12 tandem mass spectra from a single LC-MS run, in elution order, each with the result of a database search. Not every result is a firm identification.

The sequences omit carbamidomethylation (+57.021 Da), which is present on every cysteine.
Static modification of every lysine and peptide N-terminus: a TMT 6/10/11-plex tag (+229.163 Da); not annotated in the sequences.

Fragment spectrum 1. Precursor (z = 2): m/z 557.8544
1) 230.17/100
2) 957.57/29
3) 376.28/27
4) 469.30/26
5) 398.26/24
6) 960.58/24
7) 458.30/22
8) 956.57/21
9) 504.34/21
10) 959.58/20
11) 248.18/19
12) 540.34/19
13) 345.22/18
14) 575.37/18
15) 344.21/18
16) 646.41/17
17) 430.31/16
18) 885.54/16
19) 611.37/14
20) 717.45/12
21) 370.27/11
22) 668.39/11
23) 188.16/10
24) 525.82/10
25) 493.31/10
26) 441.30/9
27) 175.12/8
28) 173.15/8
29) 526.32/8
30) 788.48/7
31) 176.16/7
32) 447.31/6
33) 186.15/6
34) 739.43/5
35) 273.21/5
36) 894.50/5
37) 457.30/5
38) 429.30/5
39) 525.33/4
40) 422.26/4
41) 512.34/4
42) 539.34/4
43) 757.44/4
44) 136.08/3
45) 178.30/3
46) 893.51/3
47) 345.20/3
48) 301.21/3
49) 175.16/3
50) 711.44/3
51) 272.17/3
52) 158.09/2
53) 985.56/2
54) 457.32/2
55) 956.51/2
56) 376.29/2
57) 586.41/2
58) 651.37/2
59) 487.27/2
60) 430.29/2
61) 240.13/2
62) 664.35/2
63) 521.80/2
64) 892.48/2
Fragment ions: whole tag at 230.17; y(1) at 376.28; b(3) at 469.30; b(2) at 398.26; y(3) at 504.34; b(4) at 540.34; y(4) at 575.37; y(5) at 646.41; b(5) at 611.37; y(6) at 717.45; a(2) at 370.27; b(6) at 668.39; a(3) at 441.30; y(7) at 788.48; y(2) at 447.31; b(7) at 739.43; y(2)-H2O at 429.30; a(4) at 512.34; a(7) at 711.44; y(2)-NH3 at 430.29
Possible identities:
#1 PAAAAGAK (confidence 0.99)

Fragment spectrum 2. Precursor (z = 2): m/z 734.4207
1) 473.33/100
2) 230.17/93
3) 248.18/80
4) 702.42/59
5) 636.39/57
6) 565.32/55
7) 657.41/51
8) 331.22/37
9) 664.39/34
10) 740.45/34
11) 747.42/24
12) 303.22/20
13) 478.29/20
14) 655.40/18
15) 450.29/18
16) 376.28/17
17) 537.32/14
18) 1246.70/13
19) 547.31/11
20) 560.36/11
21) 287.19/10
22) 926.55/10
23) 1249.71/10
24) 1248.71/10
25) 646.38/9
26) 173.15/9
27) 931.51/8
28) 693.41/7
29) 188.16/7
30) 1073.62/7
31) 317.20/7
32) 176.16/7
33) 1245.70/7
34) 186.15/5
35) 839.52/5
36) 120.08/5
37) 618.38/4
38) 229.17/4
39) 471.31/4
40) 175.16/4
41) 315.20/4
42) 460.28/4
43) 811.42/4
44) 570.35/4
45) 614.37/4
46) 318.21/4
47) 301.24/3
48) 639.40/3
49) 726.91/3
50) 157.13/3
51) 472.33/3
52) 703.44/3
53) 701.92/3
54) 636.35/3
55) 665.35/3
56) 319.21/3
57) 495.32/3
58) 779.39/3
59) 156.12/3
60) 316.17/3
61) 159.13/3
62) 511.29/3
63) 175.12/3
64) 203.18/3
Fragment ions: y(2) at 473.33; whole tag at 230.17; prec-CH4SO²⁺ at 702.42; a(4) at 636.39; b(3) at 565.32; y(4) at 657.41; b(1) at 331.22; b(4) at 664.39; y(5)-CH4SO at 740.45; b(5)-CH4SO at 747.42; a(1) at 303.22; b(2) at 478.29; a(2) at 450.29; y(1) at 376.28; a(3) at 537.32; b(3)-H2O at 547.31; y(3) at 560.36; y(7)-CH4SO at 926.55; b(4)-H2O at 646.38; b(7)-CH4SO at 931.51; y(8)-CH4SO at 1073.62; y(6)-CH4SO at 839.52; imm. F at 120.08; b(2)-H2O at 460.28; b(5) at 811.42; y(4)-H2O at 639.40
Possible identities:
#1 TFSVM(ox)PSPK (confidence 0.99)

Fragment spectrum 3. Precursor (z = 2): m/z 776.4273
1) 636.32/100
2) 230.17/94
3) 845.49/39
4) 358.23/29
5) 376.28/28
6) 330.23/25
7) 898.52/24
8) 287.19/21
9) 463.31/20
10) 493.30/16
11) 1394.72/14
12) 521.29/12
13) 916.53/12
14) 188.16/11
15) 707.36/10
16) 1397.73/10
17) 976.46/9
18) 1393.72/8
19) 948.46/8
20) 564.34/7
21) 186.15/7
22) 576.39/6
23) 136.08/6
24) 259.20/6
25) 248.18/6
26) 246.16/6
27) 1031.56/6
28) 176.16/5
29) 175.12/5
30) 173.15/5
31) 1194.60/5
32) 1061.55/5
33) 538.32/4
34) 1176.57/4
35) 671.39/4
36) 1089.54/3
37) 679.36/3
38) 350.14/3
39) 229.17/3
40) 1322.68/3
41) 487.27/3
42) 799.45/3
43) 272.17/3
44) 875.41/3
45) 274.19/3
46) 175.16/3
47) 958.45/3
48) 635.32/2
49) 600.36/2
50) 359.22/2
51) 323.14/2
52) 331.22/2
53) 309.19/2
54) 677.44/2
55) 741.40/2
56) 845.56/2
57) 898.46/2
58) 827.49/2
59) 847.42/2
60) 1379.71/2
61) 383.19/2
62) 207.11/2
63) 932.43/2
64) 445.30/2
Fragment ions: b(4) at 636.32; whole tag at 230.17; y(6) at 845.49; b(2) at 358.23; y(1) at 376.28; a(2) at 330.23; y(7)-H2O at 898.52; b(1) at 287.19; y(2) at 463.31; a(3) at 493.30; b(3) at 521.29; y(7) at 916.53; b(5) at 707.36; b(8) at 976.46; a(8) at 948.46; y(3) at 576.39; imm. Y at 136.08; a(1) at 259.20; y(8) at 1031.56; a(9) at 1061.55; b(10) at 1176.57; b(9) at 1089.54; a(5) at 679.36; int(AYD) at 350.14; b(7) at 875.41; b(8)-H2O at 958.45; y(4) at 677.44; y(6)-H2O at 827.49; a(7) at 847.42; int(Q(-nh3)GTL) at 383.19; y(2)-H2O at 445.30
Possible identities:
#1 GAYDAQ(-nh3)GTLSK (confidence 0.75)

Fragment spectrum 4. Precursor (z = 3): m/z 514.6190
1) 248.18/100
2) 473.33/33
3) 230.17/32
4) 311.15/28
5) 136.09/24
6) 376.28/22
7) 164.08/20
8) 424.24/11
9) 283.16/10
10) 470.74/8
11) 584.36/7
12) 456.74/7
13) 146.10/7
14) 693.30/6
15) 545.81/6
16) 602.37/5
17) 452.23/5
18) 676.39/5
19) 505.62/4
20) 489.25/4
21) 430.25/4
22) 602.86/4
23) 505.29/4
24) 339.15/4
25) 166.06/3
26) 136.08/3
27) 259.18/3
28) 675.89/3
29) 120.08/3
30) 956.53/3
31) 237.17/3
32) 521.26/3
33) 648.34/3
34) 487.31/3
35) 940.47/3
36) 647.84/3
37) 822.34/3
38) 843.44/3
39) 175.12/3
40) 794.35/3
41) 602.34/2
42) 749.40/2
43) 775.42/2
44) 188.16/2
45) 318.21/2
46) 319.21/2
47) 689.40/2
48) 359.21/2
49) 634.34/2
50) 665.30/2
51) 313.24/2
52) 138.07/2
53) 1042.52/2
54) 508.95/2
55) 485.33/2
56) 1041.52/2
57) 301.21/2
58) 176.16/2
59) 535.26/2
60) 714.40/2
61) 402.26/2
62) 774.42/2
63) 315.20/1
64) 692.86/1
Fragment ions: y(2) at 473.33; whole tag at 230.17; y(1) at 376.28; b(7)²⁺ at 470.74; y(3)-H2O at 584.36; y(3) at 602.37; y(2)²⁺ at 237.17; b(7) at 940.47; y(6) at 843.44; y(4) at 689.40; prec-NH3³⁺ at 508.95; b(8)²⁺ at 535.26
Possible identities:
#1 SREPD(-h2o)GSEPK (confidence 0.65)
#2 SREPDGS(-h2o)EPK (confidence 0.15)
The fragments leave the site open.

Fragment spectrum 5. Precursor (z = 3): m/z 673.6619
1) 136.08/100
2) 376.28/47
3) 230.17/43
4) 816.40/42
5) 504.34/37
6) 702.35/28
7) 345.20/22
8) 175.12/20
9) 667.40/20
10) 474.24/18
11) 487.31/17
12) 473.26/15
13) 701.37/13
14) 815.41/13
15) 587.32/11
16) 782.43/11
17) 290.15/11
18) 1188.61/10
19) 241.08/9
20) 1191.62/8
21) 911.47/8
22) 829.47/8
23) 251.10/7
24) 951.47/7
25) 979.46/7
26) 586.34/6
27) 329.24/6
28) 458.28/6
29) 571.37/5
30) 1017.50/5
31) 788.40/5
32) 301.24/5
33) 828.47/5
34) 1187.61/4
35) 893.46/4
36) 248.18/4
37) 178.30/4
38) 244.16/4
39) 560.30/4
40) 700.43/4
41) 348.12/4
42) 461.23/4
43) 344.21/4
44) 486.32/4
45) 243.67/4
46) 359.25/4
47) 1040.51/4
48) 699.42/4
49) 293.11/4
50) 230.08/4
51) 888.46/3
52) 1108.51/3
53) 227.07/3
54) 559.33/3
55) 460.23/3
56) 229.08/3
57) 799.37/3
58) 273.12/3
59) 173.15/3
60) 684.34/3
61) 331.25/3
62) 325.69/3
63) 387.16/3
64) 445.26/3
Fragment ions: imm. Y at 136.08; y(1) at 376.28; whole tag at 230.17; b(5) at 816.40; y(2) at 504.34; b(4) at 702.35; b(1) at 345.20; y(3) at 667.40; b(2) at 474.24; y(2)-NH3 at 487.31; b(3) at 587.32; y(4) at 782.43; y(5) at 911.47; a(6) at 951.47; b(6) at 979.46; a(5) at 788.40; y(5)-H2O at 893.46; y(2)-NH3²⁺ at 244.16; y(2)-H2O at 486.32; y(1)-NH3 at 359.25; y(6) at 1040.51; int(YE) at 293.11; int(DN) at 230.08; b(7) at 1108.51; a(3) at 559.33; b(5)-NH3 at 799.37; b(4)-H2O at 684.34; y(3)-NH3²⁺ at 325.69
Possible identities:
#1 N(deam)EIDNYEEDYQK (confidence 0.80)
#2 NEIDN(deam)YEEDYQK (confidence 0.15)
The fragments leave the site open.
Protein match: Spectrin beta chain, non-erythrocytic 1 (Sptbn1, Q62261); Protein's organism: Mus musculus

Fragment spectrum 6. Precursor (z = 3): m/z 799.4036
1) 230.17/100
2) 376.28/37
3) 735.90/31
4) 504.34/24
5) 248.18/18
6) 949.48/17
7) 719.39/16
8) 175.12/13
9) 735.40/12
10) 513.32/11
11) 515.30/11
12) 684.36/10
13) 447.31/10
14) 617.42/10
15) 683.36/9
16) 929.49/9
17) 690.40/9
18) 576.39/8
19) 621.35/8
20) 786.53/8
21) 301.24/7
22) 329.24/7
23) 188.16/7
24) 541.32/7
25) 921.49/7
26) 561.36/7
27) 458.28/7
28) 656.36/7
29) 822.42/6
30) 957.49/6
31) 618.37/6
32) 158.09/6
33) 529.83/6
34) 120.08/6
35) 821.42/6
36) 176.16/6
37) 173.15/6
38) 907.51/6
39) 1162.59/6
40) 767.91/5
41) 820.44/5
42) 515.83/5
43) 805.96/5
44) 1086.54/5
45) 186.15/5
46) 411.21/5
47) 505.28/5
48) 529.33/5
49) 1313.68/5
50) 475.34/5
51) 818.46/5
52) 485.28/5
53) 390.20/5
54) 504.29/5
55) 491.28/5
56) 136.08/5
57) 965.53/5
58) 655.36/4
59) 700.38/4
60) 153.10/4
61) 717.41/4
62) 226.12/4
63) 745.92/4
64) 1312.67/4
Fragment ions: whole tag at 230.17; y(1) at 376.28; b(6) at 949.48; b(4) at 719.39; y(2) at 447.31; y(4) at 690.40; a(6) at 921.49; y(3) at 561.36; imm. F at 120.08; b(5) at 820.44; b(7) at 1086.54; y(5) at 818.46; b(2) at 491.28; y(6) at 965.53
Possible identities:
#1 FNLDTEHPM(ox)TFQENAK (confidence 0.85)
#2 FNLDTEHP(ox)MTFQENAK (confidence 0.15)
The fragments leave the site open.

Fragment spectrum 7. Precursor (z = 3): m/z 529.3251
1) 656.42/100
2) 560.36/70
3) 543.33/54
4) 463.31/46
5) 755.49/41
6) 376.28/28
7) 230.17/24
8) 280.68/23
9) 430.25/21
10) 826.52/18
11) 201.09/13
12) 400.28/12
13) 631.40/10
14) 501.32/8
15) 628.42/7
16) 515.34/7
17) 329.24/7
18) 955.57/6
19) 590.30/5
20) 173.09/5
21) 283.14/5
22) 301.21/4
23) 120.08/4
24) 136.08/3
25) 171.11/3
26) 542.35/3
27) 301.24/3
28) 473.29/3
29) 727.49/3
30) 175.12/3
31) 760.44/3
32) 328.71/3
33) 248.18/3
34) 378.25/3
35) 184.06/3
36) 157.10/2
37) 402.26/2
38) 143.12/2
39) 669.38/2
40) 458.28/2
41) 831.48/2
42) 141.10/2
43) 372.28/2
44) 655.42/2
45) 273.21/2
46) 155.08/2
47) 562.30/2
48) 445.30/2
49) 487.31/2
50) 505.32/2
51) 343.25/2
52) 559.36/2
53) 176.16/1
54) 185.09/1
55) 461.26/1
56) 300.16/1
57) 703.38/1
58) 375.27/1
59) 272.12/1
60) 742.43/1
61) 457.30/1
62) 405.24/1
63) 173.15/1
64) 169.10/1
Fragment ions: b(4) at 656.42; y(3) at 560.36; b(3) at 543.33; y(2) at 463.31; b(5) at 755.49; y(1) at 376.28; whole tag at 230.17; y(3)²⁺ at 280.68; b(2) at 430.25; b(6) at 826.52; int(AE) at 201.09; y(4) at 631.40; a(4) at 628.42; a(3) at 515.34; b(7) at 955.57; int(AE-CO) at 173.09; b(1) at 301.21; int(VA) at 171.11; y(3)-H2O at 542.35; a(5) at 727.49; y(5) at 760.44; int(PS-CO) at 157.10; a(2) at 402.26; int(VA-CO) at 143.12; y(6) at 831.48; int(AP-CO) at 141.10; a(1) at 273.21; y(2)-H2O at 445.30; int(PS) at 185.09; int(VAE) at 300.16; int(AEA) at 272.12; y(5)-H2O at 742.43; int(AP) at 169.10
Possible identities:
#1 AELLVAEAPSK (confidence 0.99)
Protein match: Basement membrane-specific heparan sulfate proteoglycan core protein (Hspg2, Q05793); Protein's organism: Mus musculus

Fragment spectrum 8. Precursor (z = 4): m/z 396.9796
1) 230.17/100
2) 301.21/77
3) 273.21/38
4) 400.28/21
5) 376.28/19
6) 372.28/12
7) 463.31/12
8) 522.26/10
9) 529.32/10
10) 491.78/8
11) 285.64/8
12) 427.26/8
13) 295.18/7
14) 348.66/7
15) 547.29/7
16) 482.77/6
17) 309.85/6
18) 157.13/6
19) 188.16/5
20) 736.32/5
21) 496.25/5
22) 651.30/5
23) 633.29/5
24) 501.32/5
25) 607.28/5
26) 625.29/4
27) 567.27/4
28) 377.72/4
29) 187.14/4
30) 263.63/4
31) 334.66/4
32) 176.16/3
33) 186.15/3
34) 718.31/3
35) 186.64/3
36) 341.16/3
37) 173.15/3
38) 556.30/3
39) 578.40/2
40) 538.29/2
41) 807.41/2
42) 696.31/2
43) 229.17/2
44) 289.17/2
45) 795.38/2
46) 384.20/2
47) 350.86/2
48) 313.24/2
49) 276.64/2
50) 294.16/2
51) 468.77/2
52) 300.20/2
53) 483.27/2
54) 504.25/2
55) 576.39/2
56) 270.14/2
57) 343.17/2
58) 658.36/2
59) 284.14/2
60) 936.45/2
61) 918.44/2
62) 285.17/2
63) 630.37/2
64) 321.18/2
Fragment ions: whole tag at 230.17; b(1) at 301.21; a(1) at 273.21; b(2) at 400.28; y(1) at 376.28; a(2) at 372.28; y(2) at 463.31; b(3) at 567.27; b(4) at 696.31; b(5) at 795.38; y(3) at 576.39
Possible identities:
#1 AVEEVITISK plus a calcium ion in place of two protons (+37.947 Da), site not determined (confidence 0.90)
Protein match: Neurofilament medium polypeptide (Nefm, P08553); Protein's organism: Mus musculus

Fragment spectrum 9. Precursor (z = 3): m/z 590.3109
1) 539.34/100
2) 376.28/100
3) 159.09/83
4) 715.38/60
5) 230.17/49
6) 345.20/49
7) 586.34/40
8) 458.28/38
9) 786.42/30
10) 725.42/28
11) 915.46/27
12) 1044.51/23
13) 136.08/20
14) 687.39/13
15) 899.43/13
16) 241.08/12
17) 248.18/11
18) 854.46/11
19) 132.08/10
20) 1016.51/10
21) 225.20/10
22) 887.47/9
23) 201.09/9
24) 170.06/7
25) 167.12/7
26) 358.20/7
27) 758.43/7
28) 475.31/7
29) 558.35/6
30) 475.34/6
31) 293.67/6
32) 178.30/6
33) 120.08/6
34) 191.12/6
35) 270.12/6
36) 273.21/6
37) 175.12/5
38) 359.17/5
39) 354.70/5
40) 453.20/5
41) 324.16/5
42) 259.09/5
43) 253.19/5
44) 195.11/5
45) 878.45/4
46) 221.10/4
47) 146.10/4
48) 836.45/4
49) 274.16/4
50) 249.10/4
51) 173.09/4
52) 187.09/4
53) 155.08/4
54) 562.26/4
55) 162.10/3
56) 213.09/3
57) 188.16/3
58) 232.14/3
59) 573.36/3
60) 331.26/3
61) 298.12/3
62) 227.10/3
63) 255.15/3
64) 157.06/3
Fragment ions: y(2) at 539.34; y(1) at 376.28; imm. W at 159.09; b(4) at 715.38; whole tag at 230.17; b(1) at 345.20; b(3) at 586.34; b(2) at 458.28; b(5) at 786.42; y(3) at 725.42; b(6) at 915.46; b(7) at 1044.51; imm. Y at 136.08; a(4) at 687.39; int(EE-H2O) at 241.08; y(4) at 854.46; a(7) at 1016.51; a(6) at 887.47; int(EA) at 201.09; a(5) at 758.43; a(3) at 558.35; y(3)-NH3²⁺ at 354.70; int(EE) at 259.09; y(4)-H2O at 836.45; int(EA-CO) at 173.09
Possible identities:
#1 N(deam)LQEAEEWYK (confidence 0.99)

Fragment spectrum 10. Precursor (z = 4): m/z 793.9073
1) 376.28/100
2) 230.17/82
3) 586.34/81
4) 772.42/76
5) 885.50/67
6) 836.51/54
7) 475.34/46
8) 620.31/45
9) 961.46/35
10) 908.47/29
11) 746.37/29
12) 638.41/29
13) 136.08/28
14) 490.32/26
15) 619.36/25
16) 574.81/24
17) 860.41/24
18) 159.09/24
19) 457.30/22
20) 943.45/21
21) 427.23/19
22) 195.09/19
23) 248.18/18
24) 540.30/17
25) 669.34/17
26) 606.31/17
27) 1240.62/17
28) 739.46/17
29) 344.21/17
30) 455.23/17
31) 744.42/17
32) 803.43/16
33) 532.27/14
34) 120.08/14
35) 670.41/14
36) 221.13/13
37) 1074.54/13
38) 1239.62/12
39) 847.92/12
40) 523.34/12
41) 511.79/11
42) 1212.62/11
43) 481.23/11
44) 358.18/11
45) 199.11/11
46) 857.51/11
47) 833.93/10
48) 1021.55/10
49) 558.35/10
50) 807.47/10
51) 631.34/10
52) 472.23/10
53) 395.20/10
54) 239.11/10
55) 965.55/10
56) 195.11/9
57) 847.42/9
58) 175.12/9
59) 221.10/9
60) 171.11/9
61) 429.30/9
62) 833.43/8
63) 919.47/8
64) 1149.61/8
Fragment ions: y(1) at 376.28; whole tag at 230.17; b(3) at 586.34; b(4) at 772.42; b(5) at 885.50; y(5) at 836.51; y(2) at 475.34; b(8)²⁺ at 620.31; y(3) at 638.41; imm. Y at 136.08; imm. W at 159.09; b(2) at 457.30; int(HG) at 195.09; b(7)²⁺ at 540.30; b(8)+i at 1240.62; y(4) at 739.46; b(1) at 344.21; int(PPPY) at 455.23; a(4) at 744.42; imm. F at 120.08; b(8) at 1239.62; b(12)²⁺+i at 847.92; b(6)²⁺ at 511.79; int(PPY) at 358.18; int(PT) at 199.11; a(5) at 857.51; a(3) at 558.35; int(HT) at 239.11; y(6) at 965.55; int(PP) at 195.11; b(12)²⁺ at 847.42; int(HT-H2O) at 221.10; int(PT-CO) at 171.11; a(2) at 429.30
Possible identities:
#1 NLEWLHGCPPPYHTFEEPTYVK (confidence 0.99)

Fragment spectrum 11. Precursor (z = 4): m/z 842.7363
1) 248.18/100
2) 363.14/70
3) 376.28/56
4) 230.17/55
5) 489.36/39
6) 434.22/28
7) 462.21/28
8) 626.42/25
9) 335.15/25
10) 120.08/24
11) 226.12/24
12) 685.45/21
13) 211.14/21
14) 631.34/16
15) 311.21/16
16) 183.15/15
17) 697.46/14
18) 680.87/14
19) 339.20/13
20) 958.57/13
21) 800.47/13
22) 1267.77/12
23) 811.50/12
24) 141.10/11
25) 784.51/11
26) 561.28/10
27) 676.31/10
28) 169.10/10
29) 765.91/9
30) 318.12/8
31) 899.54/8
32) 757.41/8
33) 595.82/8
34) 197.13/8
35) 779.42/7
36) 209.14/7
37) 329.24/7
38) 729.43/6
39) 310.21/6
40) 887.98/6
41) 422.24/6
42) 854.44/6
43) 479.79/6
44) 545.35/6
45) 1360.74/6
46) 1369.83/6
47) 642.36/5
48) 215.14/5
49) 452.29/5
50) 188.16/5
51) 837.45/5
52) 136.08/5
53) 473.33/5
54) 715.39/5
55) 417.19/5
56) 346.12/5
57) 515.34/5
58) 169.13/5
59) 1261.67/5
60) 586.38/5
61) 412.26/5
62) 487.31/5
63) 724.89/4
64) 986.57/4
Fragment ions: y(1) at 376.28; whole tag at 230.17; y(2) at 489.36; y(3) at 626.42; imm. F at 120.08; int(PAG) at 226.12; b(10)²⁺ at 631.34; y(4) at 697.46; b(11)²⁺ at 680.87; int(PAGL) at 339.20; y(6) at 958.57; y(9) at 1267.77; y(5) at 811.50; b(13)-H2O²⁺ at 765.91; b(9)²⁺ at 595.82; int(PIV) at 310.21; y(6)²⁺ at 479.79; b(11) at 1360.74; int(PIVFNA) at 642.36; int(PAGLI) at 452.29; b(12)-H2O²⁺ at 715.39; b(10) at 1261.67
Possible identities:
#1 QN(-nh3)HVVDVSVAVSTPAGLITPIVFNAHIK (confidence 0.20)
#2 Q(-nh3)NHVVDVSVAVSTPAGLITPIVFNAHIK (confidence 0.20)
The fragments leave the site open.

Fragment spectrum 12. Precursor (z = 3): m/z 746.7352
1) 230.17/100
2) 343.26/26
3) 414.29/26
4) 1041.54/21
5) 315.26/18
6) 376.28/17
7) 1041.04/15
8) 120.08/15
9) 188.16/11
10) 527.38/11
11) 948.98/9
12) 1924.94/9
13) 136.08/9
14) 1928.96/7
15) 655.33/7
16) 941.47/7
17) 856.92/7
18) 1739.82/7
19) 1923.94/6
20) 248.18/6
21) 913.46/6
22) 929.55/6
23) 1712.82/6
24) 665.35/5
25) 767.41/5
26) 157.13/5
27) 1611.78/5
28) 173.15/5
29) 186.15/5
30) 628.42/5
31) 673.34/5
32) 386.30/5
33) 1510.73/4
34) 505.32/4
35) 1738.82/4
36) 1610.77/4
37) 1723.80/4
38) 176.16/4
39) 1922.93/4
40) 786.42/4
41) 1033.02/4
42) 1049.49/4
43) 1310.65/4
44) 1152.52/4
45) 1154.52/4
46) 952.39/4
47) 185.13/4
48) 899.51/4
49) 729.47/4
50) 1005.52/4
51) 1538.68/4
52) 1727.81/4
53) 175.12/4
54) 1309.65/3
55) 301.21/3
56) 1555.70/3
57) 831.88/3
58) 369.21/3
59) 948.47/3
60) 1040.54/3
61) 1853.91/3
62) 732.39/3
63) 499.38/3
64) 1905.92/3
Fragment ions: -
Possible identities: no confident match

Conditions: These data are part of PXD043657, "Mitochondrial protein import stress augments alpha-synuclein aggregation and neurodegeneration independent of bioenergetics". This sample is of Mus musculus origin. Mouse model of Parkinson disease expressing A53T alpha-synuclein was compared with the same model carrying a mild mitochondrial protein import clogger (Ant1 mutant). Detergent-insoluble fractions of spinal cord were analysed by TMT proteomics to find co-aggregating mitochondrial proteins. Sample conditions: material: spinal cord, Triton X-100 insoluble fraction; extract: 0.5% Triton X-100 insoluble fraction. Enzyme: trypsin. The experiment used Orbitrap Fusion Lumos as its mass spectrometer.